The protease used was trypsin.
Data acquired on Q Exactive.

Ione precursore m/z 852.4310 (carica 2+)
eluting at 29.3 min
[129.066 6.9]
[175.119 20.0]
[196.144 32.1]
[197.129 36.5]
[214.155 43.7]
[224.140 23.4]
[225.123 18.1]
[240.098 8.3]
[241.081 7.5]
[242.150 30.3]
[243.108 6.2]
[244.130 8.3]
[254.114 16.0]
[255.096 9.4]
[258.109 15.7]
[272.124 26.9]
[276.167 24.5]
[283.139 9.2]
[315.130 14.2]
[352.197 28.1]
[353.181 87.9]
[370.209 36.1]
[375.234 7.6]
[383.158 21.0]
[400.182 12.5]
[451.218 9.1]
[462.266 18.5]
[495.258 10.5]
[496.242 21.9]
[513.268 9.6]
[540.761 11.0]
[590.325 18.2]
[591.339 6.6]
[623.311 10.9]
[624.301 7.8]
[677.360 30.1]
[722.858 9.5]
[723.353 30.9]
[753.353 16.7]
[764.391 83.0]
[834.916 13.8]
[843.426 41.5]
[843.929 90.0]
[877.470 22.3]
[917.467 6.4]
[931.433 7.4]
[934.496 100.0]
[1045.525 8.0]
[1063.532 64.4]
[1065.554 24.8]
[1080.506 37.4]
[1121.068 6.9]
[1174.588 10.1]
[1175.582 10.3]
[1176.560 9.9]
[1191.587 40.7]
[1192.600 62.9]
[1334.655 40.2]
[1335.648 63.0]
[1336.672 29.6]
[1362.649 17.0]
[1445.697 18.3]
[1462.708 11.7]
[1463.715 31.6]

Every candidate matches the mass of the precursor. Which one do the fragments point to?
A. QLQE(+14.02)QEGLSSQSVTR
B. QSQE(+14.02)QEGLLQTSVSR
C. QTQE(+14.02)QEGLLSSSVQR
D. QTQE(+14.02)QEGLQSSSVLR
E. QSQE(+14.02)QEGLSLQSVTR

A, QLQE(+14.02)QEGLSSQSVTR.

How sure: 90%
Marked peaks:
  175.119 y1
  214.155 a2
  224.140 b2-H2O
  225.123 b2-NH3
  240.098 internal-QE-H2O
  242.150 b2
  244.130 internal-QE(+14.02)-CO
  254.114 internal-QE(+14.02)-H2O
  258.109 internal-QE
  272.124 internal-QE(+14.02)
  276.167 y2
  315.130 internal-QEG
  352.197 b3-H2O
  353.181 b3-NH3
  370.209 b3
  375.234 y3
  400.182 internal-QE(+14.02)Q
  462.266 y4
  495.258 b4-H2O
  496.242 b4-NH3
  513.268 b4
  590.325 y5
  623.311 b5-H2O
  624.301 b5-NH3
  677.360 y6
  722.858 y13-H2O++
  723.353 y13-NH3++
  764.391 y7
  843.426 prec-H2O++
  843.929 prec-NH3++
  877.470 y8
  917.467 y9-NH3
  934.496 y9
  1045.525 y10-H2O
  1063.532 y10
  1191.587 y11
  1334.655 y12
  1335.648 y12 isotope
  1445.697 y13-NH3
  1462.708 y13